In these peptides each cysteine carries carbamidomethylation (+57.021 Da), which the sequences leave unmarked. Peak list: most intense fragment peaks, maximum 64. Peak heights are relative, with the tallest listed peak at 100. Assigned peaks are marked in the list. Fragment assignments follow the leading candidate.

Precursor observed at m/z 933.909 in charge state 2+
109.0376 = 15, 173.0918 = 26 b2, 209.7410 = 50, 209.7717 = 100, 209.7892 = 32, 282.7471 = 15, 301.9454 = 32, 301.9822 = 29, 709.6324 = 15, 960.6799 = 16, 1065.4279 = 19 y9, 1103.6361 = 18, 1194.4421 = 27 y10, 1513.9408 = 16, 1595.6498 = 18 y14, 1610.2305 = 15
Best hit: TAVSSQVESDNDDQSER [90%]
Formula: C71H115N23O36
Cleavages seen: 4 of 16
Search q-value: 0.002
Precursor neutral mass: 1865.803 Da
Order not fixed by the main ion series: T1-A2, S4-V7, S9-R17

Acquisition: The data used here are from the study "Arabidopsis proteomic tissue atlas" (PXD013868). The sample was obtained from Arabidopsis thaliana. Sample conditions: strain: Columbia-0; genotype: wild type. The proteins had been digested by trypsin. Precursors were fragmented using HCD; instrument: Q Exactive HF.